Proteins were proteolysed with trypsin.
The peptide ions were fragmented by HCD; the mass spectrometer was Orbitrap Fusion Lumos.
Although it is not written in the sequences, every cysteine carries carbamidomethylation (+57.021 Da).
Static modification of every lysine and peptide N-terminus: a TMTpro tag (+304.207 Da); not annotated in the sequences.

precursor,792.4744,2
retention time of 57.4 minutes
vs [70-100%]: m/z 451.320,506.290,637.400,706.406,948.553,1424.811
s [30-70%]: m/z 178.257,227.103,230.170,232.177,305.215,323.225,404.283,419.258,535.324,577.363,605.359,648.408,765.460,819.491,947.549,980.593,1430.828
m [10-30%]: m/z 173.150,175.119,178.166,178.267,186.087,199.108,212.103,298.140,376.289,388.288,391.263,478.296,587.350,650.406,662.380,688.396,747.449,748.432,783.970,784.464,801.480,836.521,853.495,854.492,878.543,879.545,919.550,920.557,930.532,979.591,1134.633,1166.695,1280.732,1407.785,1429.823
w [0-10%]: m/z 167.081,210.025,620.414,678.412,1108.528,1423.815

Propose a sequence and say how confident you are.
NSVTLQWK
Confidence in the match: 0.99

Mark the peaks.
ion	m/z
y1	451.320
b4	706.406
b2	506.290
y2	637.400
b3	605.359
b6	947.549
b1	419.258
cleaved tag	305.215
b5	819.491
y3	765.460
a3	577.363
y3-NH3	748.432
y5	979.591
b4-H2O	688.396
b5-H2O	801.480
b3-H2O	587.350
y4	878.543
a2	478.296
a6 iso1	920.557
y3-H2O	747.449
a1	391.263
a6	919.550
a4	678.412

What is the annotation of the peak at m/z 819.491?
The signal at m/z 819.491 corresponds to b5, namely the first 5 residues (NSVTL), charge 1+.

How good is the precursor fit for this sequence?
The calculated value is m/z 792.4737, and the resulting error is +0.9 ppm.

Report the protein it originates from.
Titin (Ttn, A2ASS6), residues 24242 to 24249.

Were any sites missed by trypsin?
None were missed.